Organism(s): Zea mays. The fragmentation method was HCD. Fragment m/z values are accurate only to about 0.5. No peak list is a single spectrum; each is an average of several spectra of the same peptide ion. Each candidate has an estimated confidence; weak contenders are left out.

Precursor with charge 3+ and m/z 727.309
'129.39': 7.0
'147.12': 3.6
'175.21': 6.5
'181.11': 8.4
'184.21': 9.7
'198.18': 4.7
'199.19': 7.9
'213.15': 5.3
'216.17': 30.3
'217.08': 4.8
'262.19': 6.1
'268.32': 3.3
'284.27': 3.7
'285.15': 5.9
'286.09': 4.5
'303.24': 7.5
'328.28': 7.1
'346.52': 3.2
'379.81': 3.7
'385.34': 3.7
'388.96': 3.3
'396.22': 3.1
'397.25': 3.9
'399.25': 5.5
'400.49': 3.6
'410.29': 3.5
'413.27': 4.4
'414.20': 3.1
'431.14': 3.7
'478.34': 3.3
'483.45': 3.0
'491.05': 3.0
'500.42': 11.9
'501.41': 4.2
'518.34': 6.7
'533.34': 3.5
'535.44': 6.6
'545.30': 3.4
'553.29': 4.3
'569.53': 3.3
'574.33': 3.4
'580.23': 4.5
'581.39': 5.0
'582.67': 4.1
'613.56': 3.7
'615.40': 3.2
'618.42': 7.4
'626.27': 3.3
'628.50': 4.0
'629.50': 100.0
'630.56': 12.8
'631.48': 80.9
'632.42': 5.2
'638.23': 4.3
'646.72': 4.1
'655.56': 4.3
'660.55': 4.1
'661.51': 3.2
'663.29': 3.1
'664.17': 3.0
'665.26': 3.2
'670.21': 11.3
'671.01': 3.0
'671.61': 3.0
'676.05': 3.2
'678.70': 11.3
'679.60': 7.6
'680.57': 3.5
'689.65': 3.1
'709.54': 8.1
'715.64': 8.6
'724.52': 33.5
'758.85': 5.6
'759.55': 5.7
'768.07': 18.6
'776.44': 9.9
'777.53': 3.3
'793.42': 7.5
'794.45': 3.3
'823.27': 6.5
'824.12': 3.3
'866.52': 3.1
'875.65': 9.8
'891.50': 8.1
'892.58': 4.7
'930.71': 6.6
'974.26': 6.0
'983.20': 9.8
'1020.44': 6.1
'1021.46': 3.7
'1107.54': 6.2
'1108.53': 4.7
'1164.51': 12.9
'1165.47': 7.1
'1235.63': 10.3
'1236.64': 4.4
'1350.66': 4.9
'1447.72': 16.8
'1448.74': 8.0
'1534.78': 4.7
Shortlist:
1. SQSQSQSPDAGSEDFETHSR [99%]
Chemical formula: C86H130N28O39 | Bond coverage: 18 of 19 | Stretches of unproven order: S1-Q2
Labelled peaks: y1 175.21 | b2-H2O 198.18 | b2-NH3 199.19 | b2 216.17 | y2 262.19 | b3 303.24 | y3 399.25 | b4-H2O 413.27 | y4 500.42 | y4+i 501.41 | b5 518.34 | y5 629.50 | y5+i 630.56 | y12^2 676.05 | y13-H2O^2 715.64 | y13^2 724.52 | y14^2 768.07 | y6 776.44 | y6+i 777.53 | y16^2 875.65 | y7 891.50 | y7+i 892.58 | y18^2 983.20 | y8 1020.44 | y8+i 1021.46 | y9 1107.54 | y9+i 1108.53 | y10 1164.51 | y10+i 1165.47 | y11 1235.63 | y11+i 1236.64 | y12 1350.66 | y13 1447.72 | y13+i 1448.74 | y14 1534.78